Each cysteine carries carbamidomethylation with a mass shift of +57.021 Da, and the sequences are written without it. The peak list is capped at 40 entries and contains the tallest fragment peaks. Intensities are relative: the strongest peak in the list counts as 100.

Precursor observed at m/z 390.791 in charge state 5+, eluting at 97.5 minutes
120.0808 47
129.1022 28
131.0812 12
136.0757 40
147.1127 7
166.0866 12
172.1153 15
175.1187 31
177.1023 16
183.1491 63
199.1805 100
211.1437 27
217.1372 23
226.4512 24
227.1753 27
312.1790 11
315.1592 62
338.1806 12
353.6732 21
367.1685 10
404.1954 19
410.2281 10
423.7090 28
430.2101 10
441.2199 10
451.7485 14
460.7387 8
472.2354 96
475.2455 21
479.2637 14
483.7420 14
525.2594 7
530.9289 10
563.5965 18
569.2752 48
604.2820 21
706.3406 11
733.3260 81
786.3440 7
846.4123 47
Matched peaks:
175.1187 y1 +R
312.1790 y2 +H
441.2199 y3 +E
569.2752 y4 +Q
706.3406 y5 +H
353.6732 y5 2+
404.1954 y6 2+ +T
460.7387 y7 2+ +L
525.2594 y8 2+ +E
530.9289 y12 3+
217.1372 a2
Call: MIDERQQELTHQEHR
Confidence in the match: high, 99%
Runners-up: none
Theoretical neutral mass: 1948.9174 Da
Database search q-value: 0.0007
Taxon: Homo sapiens
Measured neutral mass: 1948.919 Da
Order not fixed by the main ion series: M1-D3, E4-Q7

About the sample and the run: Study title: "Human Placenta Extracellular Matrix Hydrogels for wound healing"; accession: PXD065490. Derived from Homo sapiens. Conditions of this sample: material: decellularized placental extracellular matrix. Proteins were cut into peptides with trypsin. Tandem mass spectra were obtained on Orbitrap Exploris 480.